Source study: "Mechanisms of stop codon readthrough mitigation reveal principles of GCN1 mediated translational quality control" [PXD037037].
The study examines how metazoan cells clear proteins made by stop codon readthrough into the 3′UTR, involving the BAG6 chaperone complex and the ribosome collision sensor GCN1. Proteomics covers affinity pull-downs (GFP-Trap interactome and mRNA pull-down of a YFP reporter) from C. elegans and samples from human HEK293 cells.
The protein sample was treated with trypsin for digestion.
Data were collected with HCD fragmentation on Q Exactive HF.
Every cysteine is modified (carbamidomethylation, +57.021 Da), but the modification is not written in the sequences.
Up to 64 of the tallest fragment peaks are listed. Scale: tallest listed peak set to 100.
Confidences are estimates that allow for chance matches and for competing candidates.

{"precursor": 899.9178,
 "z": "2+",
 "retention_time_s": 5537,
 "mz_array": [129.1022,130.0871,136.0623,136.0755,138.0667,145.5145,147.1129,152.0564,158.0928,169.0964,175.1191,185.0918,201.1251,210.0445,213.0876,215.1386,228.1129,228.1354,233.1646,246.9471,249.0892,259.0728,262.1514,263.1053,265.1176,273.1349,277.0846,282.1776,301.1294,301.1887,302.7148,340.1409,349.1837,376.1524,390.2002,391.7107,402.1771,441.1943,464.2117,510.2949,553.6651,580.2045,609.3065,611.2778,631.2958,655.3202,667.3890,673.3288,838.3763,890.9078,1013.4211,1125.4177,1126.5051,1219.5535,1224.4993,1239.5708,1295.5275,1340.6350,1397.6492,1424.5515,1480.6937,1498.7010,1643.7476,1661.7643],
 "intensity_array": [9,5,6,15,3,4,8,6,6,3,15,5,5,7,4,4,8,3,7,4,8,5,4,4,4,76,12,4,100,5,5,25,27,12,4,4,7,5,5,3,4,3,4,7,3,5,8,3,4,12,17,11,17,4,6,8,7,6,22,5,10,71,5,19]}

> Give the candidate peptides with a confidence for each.
#1 HYTGTLLDGTEFDSSR, 0.99

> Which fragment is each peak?
301.1294 (b2); 273.1349 (a2); 1498.7010 (y14); 349.1837 (y3); 1397.6492 (y13); 1661.7643 (y15); 1126.5051 (y10); 1013.4211 (y9); 136.0755 (imm Y); 175.1191 (y1); 890.9078 (prec-H2O++); 1480.6937 (y14-H2O); 1239.5708 (y11); 611.2778 (y5); 402.1771 (b3); 158.0928 (y1-NH3); 1340.6350 (y12); 464.2117 (y4); 1643.7476 (y15-H2O); 655.3202 (b6-H2O); 262.1514 (y2); 215.1386 (internal TL); 265.1176 (internal YT); 673.3288 (b6)

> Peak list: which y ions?
y1, y2, y3, y4, y5, y9, y10, y11, y12, y13, y14 and y15.

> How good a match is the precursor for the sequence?
Error +2.3 ppm vs. calculated m/z 899.9158.

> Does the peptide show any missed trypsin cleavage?
Missed sites: 0.